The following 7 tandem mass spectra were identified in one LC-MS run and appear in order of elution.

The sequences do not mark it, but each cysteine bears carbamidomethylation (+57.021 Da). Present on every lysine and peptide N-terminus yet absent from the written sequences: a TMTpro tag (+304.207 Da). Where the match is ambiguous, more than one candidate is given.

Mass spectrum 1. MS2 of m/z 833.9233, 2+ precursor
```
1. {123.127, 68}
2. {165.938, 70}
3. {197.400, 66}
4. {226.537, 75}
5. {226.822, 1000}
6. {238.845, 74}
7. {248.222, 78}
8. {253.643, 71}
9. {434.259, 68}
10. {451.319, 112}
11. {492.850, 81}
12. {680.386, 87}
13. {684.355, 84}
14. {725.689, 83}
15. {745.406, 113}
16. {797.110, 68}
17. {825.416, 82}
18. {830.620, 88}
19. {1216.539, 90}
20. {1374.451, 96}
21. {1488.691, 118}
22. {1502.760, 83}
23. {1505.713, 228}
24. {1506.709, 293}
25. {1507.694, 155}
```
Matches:
  ESYSSENDK, 95%
Share of listed intensity explained: 15%
Peak labels: b1 at 434.259, y1 at 451.319, y3 at 680.386, b3 at 684.355, p-NH3++ at 825.416, b8 at 1216.539

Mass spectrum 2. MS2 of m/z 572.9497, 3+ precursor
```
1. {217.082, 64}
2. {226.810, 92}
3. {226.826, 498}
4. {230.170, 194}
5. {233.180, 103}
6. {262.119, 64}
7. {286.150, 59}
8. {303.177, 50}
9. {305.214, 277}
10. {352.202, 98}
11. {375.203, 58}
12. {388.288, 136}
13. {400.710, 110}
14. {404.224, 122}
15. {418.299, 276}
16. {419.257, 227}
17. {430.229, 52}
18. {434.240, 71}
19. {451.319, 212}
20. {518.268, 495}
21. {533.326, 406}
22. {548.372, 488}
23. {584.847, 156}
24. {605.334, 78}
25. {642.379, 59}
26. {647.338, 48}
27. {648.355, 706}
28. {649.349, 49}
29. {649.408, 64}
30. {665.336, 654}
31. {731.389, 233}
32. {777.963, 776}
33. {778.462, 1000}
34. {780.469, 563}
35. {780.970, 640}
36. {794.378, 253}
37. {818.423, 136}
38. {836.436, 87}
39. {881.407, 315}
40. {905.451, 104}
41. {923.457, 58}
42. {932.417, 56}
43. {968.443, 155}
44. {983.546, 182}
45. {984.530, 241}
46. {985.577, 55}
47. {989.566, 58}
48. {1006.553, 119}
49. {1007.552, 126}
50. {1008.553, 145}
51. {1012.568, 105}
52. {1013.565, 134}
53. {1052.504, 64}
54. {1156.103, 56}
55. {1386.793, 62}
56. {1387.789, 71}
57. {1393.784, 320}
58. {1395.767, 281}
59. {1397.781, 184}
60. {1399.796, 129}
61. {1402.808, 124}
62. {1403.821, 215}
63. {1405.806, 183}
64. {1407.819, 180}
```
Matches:
  LDDTSSEFNTQR, 99%
Share of listed intensity explained: 33%
Peak labels: y2-NH3 at 286.150, y2 at 303.177, intact tag at 305.214, y3 at 404.224, b1 at 418.299, y4 at 518.268, b2 at 533.326, b3 at 648.355, y5 at 665.336, b4-H2O at 731.389, y6 at 794.378, b5-H2O at 818.423, b5 at 836.436, y7 at 881.407, b6-H2O at 905.451, b6 at 923.457, y8 at 968.443, b7 at 1052.504

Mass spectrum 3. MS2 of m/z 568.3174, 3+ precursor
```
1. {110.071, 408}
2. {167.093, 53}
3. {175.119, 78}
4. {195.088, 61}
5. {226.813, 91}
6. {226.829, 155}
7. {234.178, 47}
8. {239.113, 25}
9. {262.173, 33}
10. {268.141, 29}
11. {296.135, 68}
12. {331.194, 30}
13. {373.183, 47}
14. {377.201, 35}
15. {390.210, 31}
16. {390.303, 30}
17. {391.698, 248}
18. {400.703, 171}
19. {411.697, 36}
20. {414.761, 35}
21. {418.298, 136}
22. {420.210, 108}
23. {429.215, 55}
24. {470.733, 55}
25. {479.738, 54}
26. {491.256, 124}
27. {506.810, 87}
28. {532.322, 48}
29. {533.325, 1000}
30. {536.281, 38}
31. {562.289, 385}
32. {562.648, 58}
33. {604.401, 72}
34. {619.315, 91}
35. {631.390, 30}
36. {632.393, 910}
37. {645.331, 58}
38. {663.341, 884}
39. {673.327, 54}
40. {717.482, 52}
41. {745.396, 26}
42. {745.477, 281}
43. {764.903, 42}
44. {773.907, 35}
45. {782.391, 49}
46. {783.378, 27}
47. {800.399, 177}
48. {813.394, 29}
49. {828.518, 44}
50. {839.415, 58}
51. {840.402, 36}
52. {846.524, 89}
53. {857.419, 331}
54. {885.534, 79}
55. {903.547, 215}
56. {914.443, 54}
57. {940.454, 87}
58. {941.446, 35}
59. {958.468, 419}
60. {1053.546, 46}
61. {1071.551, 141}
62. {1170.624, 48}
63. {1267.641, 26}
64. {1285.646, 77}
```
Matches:
  LDVLTGHTATNTR, 99%
Share of listed intensity explained: 88%
Peak labels: immonium H at 110.071, int GH-CO at 167.093, y1 at 175.119, int GH at 195.088, int HT at 239.113, int TGH at 296.135, y3-NH3 at 373.183, y3 at 390.210, a1 at 390.303, y7-H2O++ at 391.698, y7++ at 400.703, b1 at 418.298, y8-H2O++ at 420.210, y8++ at 429.215, y9-H2O++ at 470.733, y9++ at 479.738, y4 at 491.256, b2 at 533.325, y10++ at 536.281, y5 at 562.289, p-NH3+++ at 562.648, a3 at 604.401, b3 at 632.393, y6-H2O at 645.331, y6 at 663.341, a4 at 717.482, b4 at 745.477, y7-H2O at 782.391, y7-NH3 at 783.378, y7 at 800.399, b5-H2O at 828.518, y8-H2O at 839.415, y8-NH3 at 840.402, b5 at 846.524, y8 at 857.419, b6-H2O at 885.534, b6 at 903.547, y9-H2O at 940.454, y9-NH3 at 941.446, y9 at 958.468, y10-H2O at 1053.546, y10 at 1071.551, y11 at 1170.624, y12-H2O at 1267.641, y12 at 1285.646

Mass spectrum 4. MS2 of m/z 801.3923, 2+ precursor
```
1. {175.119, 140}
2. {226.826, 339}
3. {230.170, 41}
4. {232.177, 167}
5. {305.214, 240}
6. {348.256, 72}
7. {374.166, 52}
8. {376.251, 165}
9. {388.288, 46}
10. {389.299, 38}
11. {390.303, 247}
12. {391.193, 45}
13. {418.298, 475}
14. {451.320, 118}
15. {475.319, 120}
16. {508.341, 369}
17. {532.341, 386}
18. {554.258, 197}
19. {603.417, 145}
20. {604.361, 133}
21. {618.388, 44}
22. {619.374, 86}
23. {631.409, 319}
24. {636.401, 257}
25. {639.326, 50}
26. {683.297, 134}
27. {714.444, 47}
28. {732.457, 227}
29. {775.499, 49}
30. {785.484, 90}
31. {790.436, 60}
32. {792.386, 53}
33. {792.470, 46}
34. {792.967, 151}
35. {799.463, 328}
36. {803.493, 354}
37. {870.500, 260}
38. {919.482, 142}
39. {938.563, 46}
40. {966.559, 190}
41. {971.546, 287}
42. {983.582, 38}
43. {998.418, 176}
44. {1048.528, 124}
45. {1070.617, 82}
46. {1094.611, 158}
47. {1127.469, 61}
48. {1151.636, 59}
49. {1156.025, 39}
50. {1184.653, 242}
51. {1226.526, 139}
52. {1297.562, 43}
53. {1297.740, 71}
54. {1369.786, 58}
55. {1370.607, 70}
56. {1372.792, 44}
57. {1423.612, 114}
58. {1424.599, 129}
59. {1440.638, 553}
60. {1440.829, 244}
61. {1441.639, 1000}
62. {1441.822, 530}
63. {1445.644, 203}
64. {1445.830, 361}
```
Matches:
  AVEWEEYSER, 99%
Share of listed intensity explained: 18%
Peak labels: y1 at 175.119, intact tag at 305.214, a1 at 348.256, y3-NH3 at 374.166, b1 at 376.251, y3 at 391.193, b2 at 475.319, y4 at 554.258, b3 at 604.361, y5 at 683.297, b4 at 790.436, p-H2O++ at 792.386, b5 at 919.482, y7 at 998.418, b6 at 1048.528, y8 at 1127.469, y9 at 1226.526

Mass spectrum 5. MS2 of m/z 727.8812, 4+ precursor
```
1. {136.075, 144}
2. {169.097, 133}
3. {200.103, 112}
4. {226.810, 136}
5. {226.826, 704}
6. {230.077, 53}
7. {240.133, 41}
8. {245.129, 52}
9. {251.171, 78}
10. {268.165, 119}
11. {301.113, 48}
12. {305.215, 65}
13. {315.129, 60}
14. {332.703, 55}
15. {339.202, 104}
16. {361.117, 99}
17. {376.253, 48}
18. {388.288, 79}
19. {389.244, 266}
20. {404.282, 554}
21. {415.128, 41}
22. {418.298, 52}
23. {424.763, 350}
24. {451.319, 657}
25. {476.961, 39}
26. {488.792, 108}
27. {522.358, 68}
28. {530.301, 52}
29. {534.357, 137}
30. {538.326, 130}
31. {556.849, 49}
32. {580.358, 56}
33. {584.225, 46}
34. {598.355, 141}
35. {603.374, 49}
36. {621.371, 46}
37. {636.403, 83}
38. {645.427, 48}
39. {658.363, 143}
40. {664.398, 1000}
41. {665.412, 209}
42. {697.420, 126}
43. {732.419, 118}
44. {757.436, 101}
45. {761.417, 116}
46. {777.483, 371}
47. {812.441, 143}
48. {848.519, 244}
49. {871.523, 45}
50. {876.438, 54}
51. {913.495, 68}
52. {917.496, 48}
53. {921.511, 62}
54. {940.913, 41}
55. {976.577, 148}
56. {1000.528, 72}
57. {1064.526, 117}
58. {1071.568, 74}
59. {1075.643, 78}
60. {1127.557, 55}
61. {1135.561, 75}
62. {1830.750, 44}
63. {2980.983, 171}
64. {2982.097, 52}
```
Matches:
  VPYIAQVMNDAPAVASTDYM[+15.9949]K, 99%
Share of listed intensity explained: 58%
Peak labels: immonium Y at 136.075, int AP at 169.097, int AQ at 200.103, int ND at 230.077, int APA at 240.133, int PAV at 268.165, int NDA at 301.113, intact tag at 305.215, int APAV at 339.202, int MND at 361.117, b1 at 404.282, y1 at 451.319, y2-CH4SO at 534.357, y2 at 598.355, a3 at 636.403, b3 at 664.398, y3-CH4SO at 697.420, y3 at 761.417, b4 at 777.483, y4-CH4SO at 812.441, b5 at 848.519, y4 at 876.438, y5-CH4SO at 913.495, b6 at 976.577, y6-CH4SO at 1000.528, y6 at 1064.526, y7-CH4SO at 1071.568, b7 at 1075.643, y7 at 1135.561

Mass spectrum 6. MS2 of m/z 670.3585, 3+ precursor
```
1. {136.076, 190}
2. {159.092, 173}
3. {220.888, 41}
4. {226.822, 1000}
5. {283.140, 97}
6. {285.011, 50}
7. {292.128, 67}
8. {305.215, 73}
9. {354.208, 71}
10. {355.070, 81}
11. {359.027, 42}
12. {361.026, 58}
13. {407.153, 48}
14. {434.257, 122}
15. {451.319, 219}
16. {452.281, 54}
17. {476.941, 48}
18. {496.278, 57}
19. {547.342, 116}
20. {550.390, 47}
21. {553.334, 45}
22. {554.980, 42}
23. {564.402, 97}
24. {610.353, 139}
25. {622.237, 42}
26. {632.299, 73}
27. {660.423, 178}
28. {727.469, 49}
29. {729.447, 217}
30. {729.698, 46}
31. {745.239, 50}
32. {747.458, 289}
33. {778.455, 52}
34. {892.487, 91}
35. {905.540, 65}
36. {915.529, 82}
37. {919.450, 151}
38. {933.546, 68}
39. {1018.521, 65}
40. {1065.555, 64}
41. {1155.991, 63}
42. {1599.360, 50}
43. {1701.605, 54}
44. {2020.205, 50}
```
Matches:
  FSAPANVVSSILNDDR, 90%
Share of listed intensity explained: 15%
Peak labels: intact tag at 305.215, b1 at 452.281, b3 at 610.353, y5 at 632.299, b5 at 778.455, b6 at 892.487, y8 at 919.450, y9 at 1018.521

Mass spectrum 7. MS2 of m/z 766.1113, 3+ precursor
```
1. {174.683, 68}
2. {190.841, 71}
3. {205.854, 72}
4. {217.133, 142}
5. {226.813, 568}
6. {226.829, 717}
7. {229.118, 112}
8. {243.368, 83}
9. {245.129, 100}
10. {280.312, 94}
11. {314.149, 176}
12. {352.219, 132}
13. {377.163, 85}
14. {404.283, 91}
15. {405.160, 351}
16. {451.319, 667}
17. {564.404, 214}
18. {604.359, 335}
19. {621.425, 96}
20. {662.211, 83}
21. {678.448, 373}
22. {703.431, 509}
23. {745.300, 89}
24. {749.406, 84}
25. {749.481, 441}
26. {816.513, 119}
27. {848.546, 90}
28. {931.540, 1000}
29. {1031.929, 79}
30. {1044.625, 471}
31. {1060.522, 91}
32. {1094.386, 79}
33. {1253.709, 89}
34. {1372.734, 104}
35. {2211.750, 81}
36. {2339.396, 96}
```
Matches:
  VAEVIDIPFCVAGGIK, 99%
Share of listed intensity explained: 63%
Peak labels: int PF-CO at 217.133, int EV at 229.118, int PF at 245.129, b1 at 404.283, int PFC at 405.160, y1 at 451.319, y2 at 564.404, b3 at 604.359, y3 at 621.425, y4 at 678.448, b4 at 703.431, y5 at 749.481, b5 at 816.513, y6 at 848.546, b6 at 931.540, b7 at 1044.625

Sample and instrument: Cleaved with trypsin. Instrument of acquisition: Orbitrap Fusion Lumos.